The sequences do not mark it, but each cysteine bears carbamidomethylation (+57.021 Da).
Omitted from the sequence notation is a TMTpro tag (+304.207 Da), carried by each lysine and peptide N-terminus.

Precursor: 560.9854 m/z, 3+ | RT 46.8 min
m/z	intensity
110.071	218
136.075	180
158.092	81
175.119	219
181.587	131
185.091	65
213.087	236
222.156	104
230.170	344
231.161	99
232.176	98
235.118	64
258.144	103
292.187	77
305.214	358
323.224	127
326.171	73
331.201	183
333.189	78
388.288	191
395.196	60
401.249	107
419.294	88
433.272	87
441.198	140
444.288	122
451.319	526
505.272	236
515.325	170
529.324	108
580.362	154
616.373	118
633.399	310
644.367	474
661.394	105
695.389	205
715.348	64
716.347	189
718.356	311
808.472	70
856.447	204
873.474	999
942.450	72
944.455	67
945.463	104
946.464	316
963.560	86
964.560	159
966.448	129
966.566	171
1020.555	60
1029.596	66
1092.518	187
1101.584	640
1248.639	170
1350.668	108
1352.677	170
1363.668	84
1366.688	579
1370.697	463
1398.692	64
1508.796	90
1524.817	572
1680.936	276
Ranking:
1. RAEPDLDEK, 0.99
Formula: C60[13C]14H123N15[15N]4O24; Matched intensity: 40%; Bonds covered: 6 of 8; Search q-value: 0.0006; Protein: Heparan-alpha-glucosaminide N-acetyltransferase (Hgsnat, Q3UDW8); Location: 59-67; Species: Mus musculus; Order taken from the database: A2-E3, P4-D5
Fragment annotation:
b1^2: 231.161
intact tag: 305.214
int. PDL: 326.171
b3^2: 331.201
int. PDLD: 441.198
y1: 451.319
b2-NH3: 515.325
y2: 580.362
a3: 633.399
b3-NH3: 644.367
b3: 661.394
y3: 695.389
y4: 808.472
b5-NH3: 856.447
b5: 873.474
y6: 1020.555
b7: 1101.584
precursor: 1680.936

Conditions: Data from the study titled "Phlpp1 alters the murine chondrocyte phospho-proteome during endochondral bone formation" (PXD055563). organism=Mus musculus. The digesting enzyme was trypsin. The instrument was Orbitrap Fusion Lumos.